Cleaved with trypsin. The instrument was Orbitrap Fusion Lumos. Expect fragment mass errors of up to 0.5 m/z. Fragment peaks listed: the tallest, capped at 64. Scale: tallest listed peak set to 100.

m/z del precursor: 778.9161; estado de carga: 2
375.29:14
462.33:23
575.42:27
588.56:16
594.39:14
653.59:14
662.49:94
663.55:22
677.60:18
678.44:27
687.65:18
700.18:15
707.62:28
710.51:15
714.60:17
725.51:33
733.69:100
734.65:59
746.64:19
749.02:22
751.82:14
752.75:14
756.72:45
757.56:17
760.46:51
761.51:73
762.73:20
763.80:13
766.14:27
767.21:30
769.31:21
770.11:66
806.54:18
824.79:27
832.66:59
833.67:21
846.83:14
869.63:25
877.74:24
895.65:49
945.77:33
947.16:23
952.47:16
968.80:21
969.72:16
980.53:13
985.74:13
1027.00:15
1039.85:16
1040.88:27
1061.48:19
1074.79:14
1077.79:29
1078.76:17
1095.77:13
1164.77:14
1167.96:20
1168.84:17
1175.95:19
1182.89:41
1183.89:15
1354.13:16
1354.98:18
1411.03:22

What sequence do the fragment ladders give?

The precursor has m/z 778.9161 and charge 2+, which gives a neutral mass of 1555.818 Da.

With water plus a proton (19.018) as the starting point, the y ladder from the C-terminus reads:
y(n) 375.29: +356.27 = a gap, left open
y(n) 462.33: +87.04 = S
y(n) 575.42: +113.09 = L/I
y(n) 662.49: +87.07 = S
y(n) 733.69: +71.20 = A
y(n) 832.66: +98.97 = V
y(n) 945.77: +113.11 = L/I
y(n) 1074.79: +129.02 = E
y(n) 1175.95: +101.16 = T
Step from the last y ion to MH+: 380.87 = a gap, left open

The b series goes from the N-terminus, and its starting value is a proton (1.007):
b(n) 725.51: +724.50 = a gap, left open
b(n) 824.79: +99.28 = V
b(n) 895.65: +70.86 = A
b(n) 1095.77: +200.12 = a gap that may be A + E, or C + P, or L/I + S, or T + V (this step gives no order)
b(n) 1182.89: +87.12 = S
b(n) 1411.03: +228.14 = a gap that may be D + L/I, or E + V, or M + P, or N + N (this step gives no order)
Step from the last b ion to MH+ less water: 127.78 = K/Q

These steps get as far as {380.87}TELVASLS{228.14}(K/Q), leaving the gaps open. L is written for L/I.

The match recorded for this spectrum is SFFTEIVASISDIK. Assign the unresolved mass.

Gap 380.87 -> SFF (381.169)
Gap 228.14 -> DI (228.111)
Peptide mass: 1555.813 Da (calculated).

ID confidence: secure, 99%
Ion assignments: 375.29 -> y3, 462.33 -> y4, 575.42 -> y5, 588.56 -> y11^2, 594.39 -> b5-18, 662.49 -> y6, 663.55 -> y6 13C, 707.62 -> b6-18, 725.51 -> b6, 733.69 -> y7, 734.65 -> y7 13C, 770.11 -> parent-18^2, 806.54 -> b7-18, 824.79 -> b7, 832.66 -> y8, 833.67 -> y8 13C, 877.74 -> b8-18, 895.65 -> b8, 945.77 -> y9, 1074.79 -> y10, 1077.79 -> b10-18, 1078.76 -> b10-18 13C, 1095.77 -> b10, 1164.77 -> b11-18, 1175.95 -> y11, 1182.89 -> b11, 1183.89 -> b11 13C, 1411.03 -> b13